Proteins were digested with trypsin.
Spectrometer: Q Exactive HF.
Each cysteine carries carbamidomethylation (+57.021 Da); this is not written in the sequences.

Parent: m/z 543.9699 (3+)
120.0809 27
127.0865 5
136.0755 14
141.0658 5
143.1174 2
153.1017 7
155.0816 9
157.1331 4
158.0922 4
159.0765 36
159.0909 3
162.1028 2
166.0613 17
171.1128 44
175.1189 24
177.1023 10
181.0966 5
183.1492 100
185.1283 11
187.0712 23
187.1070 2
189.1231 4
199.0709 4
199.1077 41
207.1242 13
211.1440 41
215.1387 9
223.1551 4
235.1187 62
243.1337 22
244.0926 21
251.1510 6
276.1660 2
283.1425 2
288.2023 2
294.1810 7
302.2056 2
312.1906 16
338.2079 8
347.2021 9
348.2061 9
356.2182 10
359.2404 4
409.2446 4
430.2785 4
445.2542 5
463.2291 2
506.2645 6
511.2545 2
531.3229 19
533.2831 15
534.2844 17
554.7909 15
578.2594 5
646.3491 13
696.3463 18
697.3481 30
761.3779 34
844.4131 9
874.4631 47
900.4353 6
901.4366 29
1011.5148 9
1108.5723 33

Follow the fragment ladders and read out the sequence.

From precursor m/z 543.9699 and charge 3+, the neutral mass comes to 1628.888 Da.

y series read C-terminus first; origin at water plus a proton (19.018):
y1 175.1189: +156.1011 = R
y2 288.2023: +113.0834 = L/I
y3 359.2404: +71.0381 = A
y4 430.2785: +71.0381 = A
y5 531.3229: +101.0444 = T
y6 646.3491: +115.0262 = D
y7 761.3779: +115.0288 = D
y8 874.4631: +113.0852 = L/I
y9 1011.5148: +137.0517 = H
y10 1108.5723: +97.0575 = P
Final y -> MH+: 521.32 = a stretch that the mass alone does not identify

Here is the b series, read from the N-terminus and starting from a proton (1.007):
b2 199.1077: +198.1004 = a gap, perhaps P + T
b3 312.1906: +113.0829 = L/I
b4 409.2446: +97.0540 = P

Joining the ladders at b 409.2446 and y 1108.5723: 113.09 = L/I

Partial sequence: [198.1004]LPLPHLDDTAALR. Leu and Ile weigh the same, so both are written L.

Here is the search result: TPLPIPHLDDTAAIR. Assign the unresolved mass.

198.1004: TP, 198.100 by calculation
The whole peptide comes to 1628.889 Da, against 1628.888 measured.

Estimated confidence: 99%
Assigned peaks: 175.12 is y1, 288.20 is y2, 359.24 is y3, 430.28 is y4, 531.32 is y5, 646.35 is y6, 761.38 is y7, 874.46 is y8, 1011.51 is y9, 506.26 is y9^2, 1108.57 is y10, 554.79 is y10^2, 199.11 is b2, 312.19 is b3, 409.24 is b4, 158.09 is y1-NH3, 181.10 is b2-H2O, 294.18 is b3-H2O, 171.11 is a2, 445.25 is int PIPH, 463.23 is int PHLD, 578.26 is int PHLDD
Further peaks fit a co-eluting peptide: DAGFYWATR, charge 2, m/z 543.75; its peaks: 187.07 is b2, 244.09 is b3, 276.17 is y2, 347.20 is y3, 533.28 is y4, 696.35 is y5, 900.44 is y7